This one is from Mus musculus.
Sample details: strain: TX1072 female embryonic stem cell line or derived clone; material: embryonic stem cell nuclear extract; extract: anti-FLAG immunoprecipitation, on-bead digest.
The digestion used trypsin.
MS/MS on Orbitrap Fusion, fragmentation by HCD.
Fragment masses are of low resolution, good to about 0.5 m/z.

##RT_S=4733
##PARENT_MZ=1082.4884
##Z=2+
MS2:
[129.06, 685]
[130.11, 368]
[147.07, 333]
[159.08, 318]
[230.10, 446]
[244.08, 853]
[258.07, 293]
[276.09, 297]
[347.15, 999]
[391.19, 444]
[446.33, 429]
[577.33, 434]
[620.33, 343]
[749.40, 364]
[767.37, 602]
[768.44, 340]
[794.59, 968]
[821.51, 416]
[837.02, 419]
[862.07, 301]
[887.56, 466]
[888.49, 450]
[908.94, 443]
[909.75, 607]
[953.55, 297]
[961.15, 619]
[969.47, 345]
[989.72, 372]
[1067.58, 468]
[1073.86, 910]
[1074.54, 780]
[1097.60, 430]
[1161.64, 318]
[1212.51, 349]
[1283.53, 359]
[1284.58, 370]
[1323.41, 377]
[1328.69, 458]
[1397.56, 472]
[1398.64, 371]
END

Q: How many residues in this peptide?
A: Residues: 18.

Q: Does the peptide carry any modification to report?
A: No reportable modification.

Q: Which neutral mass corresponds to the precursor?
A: 2162.962 Da, where the mass equals 2 times (m/z − 1.00728).

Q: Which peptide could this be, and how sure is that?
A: WGFTKFNADEFEDMVAEK
Confidence in the match: high

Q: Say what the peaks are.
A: 147.07 y1 | 276.09 y2 | 347.15 y3 | 446.33 y4 | 577.33 y5 | 821.51 y7 | 1097.60 y9 | 1212.51 y10 | 1283.53 y11 | 1397.56 y12 | 837.02 y14++ | 887.56 y15++ | 961.15 y16++ | 989.72 y17++ | 244.08 b2 | 391.19 b3 | 620.33 b5 | 767.37 b6 | 1067.58 b9 | 794.59 b13++ | 129.06 y1-H2O | 258.07 y2-H2O | 749.40 b6-H2O | 1073.86 precursor-H2O++ | 768.44 b6 iso1 | 1398.64 y12 iso1

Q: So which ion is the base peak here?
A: Assignment for m/z 347.15: y3, i.e. the last 3 residues (AEK), charge 1+.

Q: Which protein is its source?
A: Large ribosomal subunit protein uL16 (Rpl10, Q6ZWV3), residues 171 to 188; number of other genes with the same peptide: 1.

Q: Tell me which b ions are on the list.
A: b2, b3, b5, b6, b9 and b13.

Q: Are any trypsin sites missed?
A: The enzyme failed to cut after K5, giving a count of 1.